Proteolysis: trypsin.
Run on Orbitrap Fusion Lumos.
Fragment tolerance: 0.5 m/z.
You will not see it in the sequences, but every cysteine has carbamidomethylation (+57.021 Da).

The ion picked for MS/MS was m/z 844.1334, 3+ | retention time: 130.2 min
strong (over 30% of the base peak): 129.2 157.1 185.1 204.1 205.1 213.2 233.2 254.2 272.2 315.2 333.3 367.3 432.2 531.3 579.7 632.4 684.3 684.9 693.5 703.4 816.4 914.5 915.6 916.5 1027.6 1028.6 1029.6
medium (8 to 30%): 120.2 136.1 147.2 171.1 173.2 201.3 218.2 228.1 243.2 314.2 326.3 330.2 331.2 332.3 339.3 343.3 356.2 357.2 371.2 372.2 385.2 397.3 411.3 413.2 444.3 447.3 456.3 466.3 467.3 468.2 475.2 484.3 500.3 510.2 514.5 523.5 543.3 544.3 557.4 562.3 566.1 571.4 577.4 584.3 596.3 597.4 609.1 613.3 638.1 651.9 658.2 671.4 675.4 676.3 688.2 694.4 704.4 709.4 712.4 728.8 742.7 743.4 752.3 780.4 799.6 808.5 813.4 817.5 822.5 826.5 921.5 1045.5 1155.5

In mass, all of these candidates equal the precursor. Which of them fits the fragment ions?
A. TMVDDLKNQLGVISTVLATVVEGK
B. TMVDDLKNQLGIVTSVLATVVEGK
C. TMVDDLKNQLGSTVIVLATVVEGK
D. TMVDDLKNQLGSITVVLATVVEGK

The answer is TMVDDLKNQLGSTVIVLATVVEGK, option C.

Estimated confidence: very strong, 99%
Explained peaks: {"a2": 205.1, "y8": 816.4, "y10": 1028.6, "b2": 233.2, "y9": 915.6, "y7": 703.4, "y4": 432.2, "y6": 632.4, "y10 iso1": 1029.6, "b13-H2O(2+)": 693.5, "y2": 204.1, "y3": 333.3, "y5": 531.3, "y9 iso1": 916.5, "b17(2+)": 914.5, "b5": 562.3, "b9": 1045.5, "y8 iso1": 817.5, "b9(2+)": 523.5, "b3": 332.3, "y7 iso1": 704.4, "b12(2+)": 651.9, "b6": 675.4, "y1": 147.2, "b4": 447.3, "b3-H2O": 314.2, "b15(2+)": 808.5}